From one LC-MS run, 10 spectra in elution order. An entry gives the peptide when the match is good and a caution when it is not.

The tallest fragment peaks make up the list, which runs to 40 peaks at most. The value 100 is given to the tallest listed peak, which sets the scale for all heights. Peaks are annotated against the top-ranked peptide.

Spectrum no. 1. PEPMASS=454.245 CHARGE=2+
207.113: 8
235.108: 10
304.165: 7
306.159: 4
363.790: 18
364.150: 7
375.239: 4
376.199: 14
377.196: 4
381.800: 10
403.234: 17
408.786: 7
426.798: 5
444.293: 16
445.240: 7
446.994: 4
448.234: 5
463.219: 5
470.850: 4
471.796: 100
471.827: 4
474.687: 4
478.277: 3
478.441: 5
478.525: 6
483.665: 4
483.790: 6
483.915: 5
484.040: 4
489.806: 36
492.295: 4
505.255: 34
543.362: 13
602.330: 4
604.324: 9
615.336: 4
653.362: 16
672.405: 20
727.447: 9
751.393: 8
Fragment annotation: y(2) (306.159) | y(3) (377.196) | y(4) (448.234) | y(5) (505.255) | y(6) (604.324) | y(7) (751.393) | y(7)^2+ (376.199) | b(3) (304.165) | b(4) (403.234) | b(7) (602.330) | a(4) (375.239) | precursor-H2O^2+ (445.240)
Shortlist:
  GVFVGAAMR	very strong
Probable co-eluting peptide: YAEVGRVL/2 at m/z 453.76, with b(2) (235.108) | b(3) (364.150) | y(4) (444.293) | b(4) (463.219) | y(5) (543.362) | y(6) (672.405)

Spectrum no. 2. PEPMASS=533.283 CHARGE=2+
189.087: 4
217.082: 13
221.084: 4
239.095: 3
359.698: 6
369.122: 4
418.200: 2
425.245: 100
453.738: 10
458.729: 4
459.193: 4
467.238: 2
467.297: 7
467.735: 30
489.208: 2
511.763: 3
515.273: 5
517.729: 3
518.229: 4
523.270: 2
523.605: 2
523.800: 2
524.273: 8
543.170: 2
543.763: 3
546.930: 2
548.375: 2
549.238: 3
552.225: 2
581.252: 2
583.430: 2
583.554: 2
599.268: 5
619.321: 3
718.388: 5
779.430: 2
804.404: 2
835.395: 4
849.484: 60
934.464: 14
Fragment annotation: y(4) (467.297) | y(8) (849.484) | y(8)^2+ (425.245) | b(2) (217.082) | b(6) (599.268) | b(8) (835.395) | b(8)^2+ (418.200) | b(9) (934.464) | b(9)^2+ (467.735) | b(6)-H2O (581.252) | b(9)-H2O^2+ (458.729) | a(2) (189.087) | precursor-H2O^2+ (524.273) | int PDAVHV (619.321)
Shortlist:
  SEPDAVHVVL	strong

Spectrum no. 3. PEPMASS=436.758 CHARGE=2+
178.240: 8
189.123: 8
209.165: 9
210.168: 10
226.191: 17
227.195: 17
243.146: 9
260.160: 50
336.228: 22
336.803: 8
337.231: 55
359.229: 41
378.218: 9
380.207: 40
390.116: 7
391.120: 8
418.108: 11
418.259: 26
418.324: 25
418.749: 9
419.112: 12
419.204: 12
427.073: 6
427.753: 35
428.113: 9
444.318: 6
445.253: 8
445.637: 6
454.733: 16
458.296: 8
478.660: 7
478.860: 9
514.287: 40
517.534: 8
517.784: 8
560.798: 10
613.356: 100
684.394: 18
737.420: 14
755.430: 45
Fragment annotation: y(2) (189.123) | y(3) (260.160) | y(4) (359.229) | y(5) (458.296) | b(5) (514.287) | b(6) (613.356) | b(7) (684.394) | b(8) (755.430) | b(8)-H2O (737.420) | precursor-H2O^2+ (427.753)
Shortlist:
  ALTEVVAAV	very strong

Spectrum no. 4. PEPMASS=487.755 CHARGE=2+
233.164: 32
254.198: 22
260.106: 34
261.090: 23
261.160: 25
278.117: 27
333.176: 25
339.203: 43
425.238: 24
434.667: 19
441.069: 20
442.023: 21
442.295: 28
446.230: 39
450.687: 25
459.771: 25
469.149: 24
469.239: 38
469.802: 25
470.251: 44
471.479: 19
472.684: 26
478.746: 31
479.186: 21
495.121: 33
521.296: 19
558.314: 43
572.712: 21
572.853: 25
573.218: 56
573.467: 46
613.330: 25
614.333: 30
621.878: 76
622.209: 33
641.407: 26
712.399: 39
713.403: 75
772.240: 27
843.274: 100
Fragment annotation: nothing assigned
Shortlist: unknown

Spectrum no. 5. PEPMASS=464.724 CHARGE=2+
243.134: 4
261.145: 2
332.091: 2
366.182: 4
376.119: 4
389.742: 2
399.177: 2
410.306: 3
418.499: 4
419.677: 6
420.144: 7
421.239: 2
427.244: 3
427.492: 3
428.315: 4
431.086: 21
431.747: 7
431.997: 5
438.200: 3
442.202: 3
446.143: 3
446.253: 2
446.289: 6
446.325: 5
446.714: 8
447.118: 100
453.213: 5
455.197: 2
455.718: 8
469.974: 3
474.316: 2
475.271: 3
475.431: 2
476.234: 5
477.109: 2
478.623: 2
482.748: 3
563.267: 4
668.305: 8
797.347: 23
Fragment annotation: y(2) (261.145) | y(4) (476.234) | y(5) (563.267) | b(3) (366.182) | b(4) (453.213) | b(6) (668.305) | b(7) (797.347) | y(2)-H2O (243.134) | precursor-H2O^2+ (455.718)
Shortlist:
  FAFSSQEL	very strong

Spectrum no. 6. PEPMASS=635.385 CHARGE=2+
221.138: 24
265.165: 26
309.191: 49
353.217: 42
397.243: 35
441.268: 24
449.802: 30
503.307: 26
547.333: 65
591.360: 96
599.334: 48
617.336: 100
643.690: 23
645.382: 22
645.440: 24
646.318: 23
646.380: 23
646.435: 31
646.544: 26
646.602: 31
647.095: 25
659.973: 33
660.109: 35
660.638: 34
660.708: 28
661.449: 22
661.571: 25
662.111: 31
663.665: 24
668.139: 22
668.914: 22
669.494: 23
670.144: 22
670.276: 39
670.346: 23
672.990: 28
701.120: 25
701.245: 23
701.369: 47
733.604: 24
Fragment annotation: nothing assigned
Shortlist: unassigned

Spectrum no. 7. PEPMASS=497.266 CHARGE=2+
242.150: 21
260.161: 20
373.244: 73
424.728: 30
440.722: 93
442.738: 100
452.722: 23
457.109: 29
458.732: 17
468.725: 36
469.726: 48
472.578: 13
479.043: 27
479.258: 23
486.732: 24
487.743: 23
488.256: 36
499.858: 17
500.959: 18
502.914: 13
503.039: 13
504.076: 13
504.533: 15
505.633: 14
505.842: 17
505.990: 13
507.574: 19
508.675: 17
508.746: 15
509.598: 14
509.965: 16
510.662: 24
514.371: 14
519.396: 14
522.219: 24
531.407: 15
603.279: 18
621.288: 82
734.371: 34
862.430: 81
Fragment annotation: y(2) (260.161) | y(3) (373.244) | b(5) (522.219) | b(6) (621.288) | b(7) (734.371) | b(8) (862.430) | y(2)-H2O (242.150) | b(6)-H2O (603.279) | precursor-H2O^2+ (488.256)
Shortlist:
  FADSTVLQL	strong

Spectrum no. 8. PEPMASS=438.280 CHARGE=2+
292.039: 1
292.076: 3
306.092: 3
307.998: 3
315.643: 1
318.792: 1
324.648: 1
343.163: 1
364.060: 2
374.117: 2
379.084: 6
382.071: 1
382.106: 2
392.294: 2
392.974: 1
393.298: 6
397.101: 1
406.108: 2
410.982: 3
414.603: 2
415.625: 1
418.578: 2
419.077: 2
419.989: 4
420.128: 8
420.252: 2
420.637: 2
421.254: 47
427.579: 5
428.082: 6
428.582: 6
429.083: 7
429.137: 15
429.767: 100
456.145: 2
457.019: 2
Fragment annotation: nothing assigned
Shortlist: unknown

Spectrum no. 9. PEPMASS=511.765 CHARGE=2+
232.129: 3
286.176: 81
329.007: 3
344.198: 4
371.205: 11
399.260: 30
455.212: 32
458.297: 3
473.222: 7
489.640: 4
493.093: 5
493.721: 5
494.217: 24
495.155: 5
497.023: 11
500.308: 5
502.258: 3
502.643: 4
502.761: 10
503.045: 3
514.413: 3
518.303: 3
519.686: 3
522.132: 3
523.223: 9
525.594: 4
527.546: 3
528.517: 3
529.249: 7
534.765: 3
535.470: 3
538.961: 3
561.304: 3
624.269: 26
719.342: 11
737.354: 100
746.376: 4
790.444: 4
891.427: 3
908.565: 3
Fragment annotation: y(3) (286.176) | y(4) (399.260) | y(5) (500.308) | y(7) (746.376) | b(4) (523.223) | b(5) (624.269) | b(6) (737.354) | b(8) (891.427) | b(6)-H2O (719.342) | precursor-H2O^2+ (502.761)
Shortlist:
  YIMDTLPGL	very strong

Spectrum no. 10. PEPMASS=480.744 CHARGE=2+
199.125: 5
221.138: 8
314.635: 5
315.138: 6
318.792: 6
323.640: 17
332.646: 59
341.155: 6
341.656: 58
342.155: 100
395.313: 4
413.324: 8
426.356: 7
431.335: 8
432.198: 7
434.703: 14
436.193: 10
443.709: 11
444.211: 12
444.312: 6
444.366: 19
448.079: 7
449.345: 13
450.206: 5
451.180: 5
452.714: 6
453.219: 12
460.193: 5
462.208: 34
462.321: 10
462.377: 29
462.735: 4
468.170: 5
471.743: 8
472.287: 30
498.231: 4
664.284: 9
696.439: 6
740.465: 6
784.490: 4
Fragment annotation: nothing assigned
Shortlist: not identified

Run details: The sample originates from Homo sapiens. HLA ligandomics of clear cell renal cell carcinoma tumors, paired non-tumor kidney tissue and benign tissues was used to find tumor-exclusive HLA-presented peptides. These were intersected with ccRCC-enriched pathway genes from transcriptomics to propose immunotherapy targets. Recorded for this sample: material: non-tumor kidney tissue; clinical group: non-tumor tissue of ccRCC patient. Digestion protocol: none (no protease). How were the spectra acquired? On LTQ Orbitrap, using CID.